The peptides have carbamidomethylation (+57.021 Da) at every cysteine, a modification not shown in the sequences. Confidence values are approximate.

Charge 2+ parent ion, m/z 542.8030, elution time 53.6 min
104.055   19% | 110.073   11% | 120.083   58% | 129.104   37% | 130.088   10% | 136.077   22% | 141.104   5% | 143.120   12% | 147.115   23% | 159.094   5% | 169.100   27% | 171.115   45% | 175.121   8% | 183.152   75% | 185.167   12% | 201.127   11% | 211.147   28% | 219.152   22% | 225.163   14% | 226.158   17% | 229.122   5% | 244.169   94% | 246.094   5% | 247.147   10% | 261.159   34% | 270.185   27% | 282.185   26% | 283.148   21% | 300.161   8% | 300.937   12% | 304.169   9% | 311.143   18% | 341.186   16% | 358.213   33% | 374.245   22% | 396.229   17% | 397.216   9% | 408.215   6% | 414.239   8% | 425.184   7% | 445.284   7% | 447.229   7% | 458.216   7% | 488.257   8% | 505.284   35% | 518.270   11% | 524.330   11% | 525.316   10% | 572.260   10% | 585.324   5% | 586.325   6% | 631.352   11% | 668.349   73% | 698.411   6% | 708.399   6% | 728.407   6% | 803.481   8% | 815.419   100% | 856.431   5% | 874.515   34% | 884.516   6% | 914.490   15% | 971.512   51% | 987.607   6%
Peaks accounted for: 147.115 = y1; 244.169 = y2; 358.213 = y3; 505.284 = y4; 668.349 = y5; 815.419 = y6; 408.215 = y6++; 914.490 = y7; 971.512 = y8; 171.115 = b2; 270.185 = b3; 129.104 = y1-H2O; 130.088 = y1-NH3; 226.158 = y2-H2O; 341.186 = y3-NH3; 488.257 = y4-NH3; 143.120 = a2; 219.152 = int. VF-CO; 247.147 = int. VF; 283.148 = int. FY-CO; 304.169 = int. GVF; 311.143 = int. FY; 458.216 = int. FYF; 572.260 = int. FYFN; 120.083 = imm F; 136.077 = imm Y
Likeliest peptide: LGVFYFNPK [99%]
Modifications: none | Calculated mass: 1083.5753 Da | Matched intensity: 60% | Bond coverage: 8 of 8 | From protein: DUF1648 domain-containing protein (CKN69_07590, A0A7Z8G4Q1) | Precursor neutral mass: 1083.591 Da | Stretches of unproven order: none

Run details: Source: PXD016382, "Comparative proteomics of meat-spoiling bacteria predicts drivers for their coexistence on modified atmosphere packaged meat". Sample conditions: material: bacterial cells; medium: meat simulation medium; time: exponential growth phase. Enzymatic digestion was performed using trypsin. Instrument used: Q Exactive HF-X. Fragmentation used: HCD.